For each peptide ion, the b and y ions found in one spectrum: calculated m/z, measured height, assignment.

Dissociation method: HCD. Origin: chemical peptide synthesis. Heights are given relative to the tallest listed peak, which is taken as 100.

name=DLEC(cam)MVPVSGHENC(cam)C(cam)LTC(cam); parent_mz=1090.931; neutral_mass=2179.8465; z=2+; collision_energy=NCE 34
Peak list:
Mz=179.048; height=81; label=y1
Mz=229.118; height=67; label=b2
Mz=280.096; height=51; label=y2
Mz=358.161; height=53; label=b3
Mz=518.192; height=54; label=b4
Mz=649.232; height=32; label=b5
Mz=748.300; height=10; label=b6
Mz=951.386; height=5; label=b16++
Mz=956.327; height=5; label=y7
Mz=1093.386; height=11; label=y8
Mz=1150.407; height=15; label=y9
Mz=1433.561; height=100; label=y12
Mz=1532.629; height=8; label=y13

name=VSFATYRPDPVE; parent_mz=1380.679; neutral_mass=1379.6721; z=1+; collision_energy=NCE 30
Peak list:
Mz=344.182; height=3; label=y3
Mz=405.213; height=1; label=b4
Mz=556.261; height=5; label=y5
Mz=669.324; height=1; label=b6
Mz=825.425; height=8; label=b7
Mz=875.426; height=1; label=y7
Mz=1037.505; height=100; label=b9
Mz=1233.626; height=2; label=b11

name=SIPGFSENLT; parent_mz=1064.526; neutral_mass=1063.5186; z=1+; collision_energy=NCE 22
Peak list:
Mz=502.266; height=1; label=b5
Mz=563.267; height=2; label=y5
Mz=589.298; height=1; label=b6
Mz=710.336; height=1; label=y6
Mz=718.341; height=2; label=b7
Mz=832.384; height=7; label=b8
Mz=864.410; height=100; label=y8
Mz=945.468; height=23; label=b9

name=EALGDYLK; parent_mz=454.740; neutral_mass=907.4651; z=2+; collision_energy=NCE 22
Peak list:
Mz=147.113; height=13; label=y1
Mz=201.087; height=9; label=b2
Mz=260.197; height=8; label=y2
Mz=298.158; height=1; label=y5++
Mz=314.171; height=2; label=b3
Mz=354.700; height=54; label=y6++
Mz=390.219; height=2; label=y7++
Mz=423.260; height=16; label=y3
Mz=538.287; height=14; label=y4
Mz=595.309; height=100; label=y5
Mz=708.393; height=29; label=y6
Mz=779.430; height=3; label=y7

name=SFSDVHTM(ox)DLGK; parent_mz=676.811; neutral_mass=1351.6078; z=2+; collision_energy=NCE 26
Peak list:
Mz=147.113; height=18; label=y1
Mz=204.134; height=20; label=y2
Mz=235.108; height=41; label=b2
Mz=317.218; height=50; label=y3
Mz=437.167; height=40; label=b4
Mz=559.761; height=100; label=y10++
Mz=633.295; height=10; label=y11++
Mz=673.294; height=18; label=b6
Mz=680.328; height=37; label=y6
Mz=817.387; height=56; label=y7
Mz=916.456; height=21; label=y8
Mz=1036.404; height=39; label=b9
Mz=1118.515; height=44; label=y10
Mz=1149.488; height=15; label=b10
Mz=1206.510; height=13; label=b11

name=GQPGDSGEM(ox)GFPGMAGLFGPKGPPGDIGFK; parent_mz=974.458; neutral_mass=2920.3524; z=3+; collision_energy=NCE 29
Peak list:
Mz=147.113; height=23; label=y1
Mz=186.087; height=67; label=b2
Mz=294.181; height=21; label=y2
Mz=351.203; height=29; label=y3
Mz=464.287; height=100; label=y4
Mz=542.221; height=13; label=b6
Mz=556.809; height=18; label=y11++
Mz=585.319; height=21; label=y12++
Mz=658.854; height=16; label=y13++
Mz=743.906; height=12; label=y15++
Mz=779.425; height=25; label=y16++
Mz=830.441; height=32; label=y8
Mz=887.462; height=37; label=y9
Mz=921.982; height=69; label=y19++
Mz=1024.027; height=24; label=y21++
Mz=1097.545; height=33; label=y22++
Mz=1190.577; height=22; label=y24++
Mz=1316.700; height=20; label=y13

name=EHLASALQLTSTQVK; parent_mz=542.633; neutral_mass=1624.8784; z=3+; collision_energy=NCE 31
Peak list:
Mz=147.113; height=9; label=y1
Mz=246.181; height=8; label=y2
Mz=267.109; height=17; label=b2
Mz=305.153; height=3; label=b6++
Mz=332.187; height=5; label=y6++
Mz=361.695; height=11; label=b7++
Mz=374.240; height=5; label=y3
Mz=380.193; height=15; label=b3
Mz=388.729; height=2; label=y7++
Mz=425.725; height=8; label=b8++
Mz=451.230; height=12; label=b4
Mz=475.287; height=19; label=y4
Mz=532.790; height=2; label=b10++
Mz=538.262; height=9; label=b5
Mz=562.320; height=54; label=y5
Mz=609.299; height=87; label=b6
Mz=663.367; height=100; label=y6
Mz=722.383; height=47; label=b7
Mz=776.451; height=69; label=y7
Mz=850.442; height=37; label=b8
Mz=904.510; height=12; label=y8
Mz=963.526; height=4; label=b9

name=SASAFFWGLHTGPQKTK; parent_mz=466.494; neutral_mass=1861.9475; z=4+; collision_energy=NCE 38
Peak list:
Mz=147.113; height=32; label=y1
Mz=159.076; height=100; label=b2
Mz=246.108; height=17; label=b3
Mz=248.160; height=47; label=y2
Mz=301.187; height=3; label=y5++
Mz=317.146; height=4; label=b4
Mz=376.255; height=19; label=y3
Mz=448.751; height=25; label=y8++
Mz=516.277; height=8; label=y13+++
Mz=533.804; height=23; label=y10++
Mz=601.367; height=17; label=y5
Mz=626.844; height=33; label=y11++
Mz=658.388; height=40; label=y6
Mz=700.378; height=9; label=y12++
Mz=759.436; height=57; label=y7
Mz=896.495; height=28; label=y8
Mz=1009.579; height=3; label=y9
Mz=1066.600; height=20; label=y10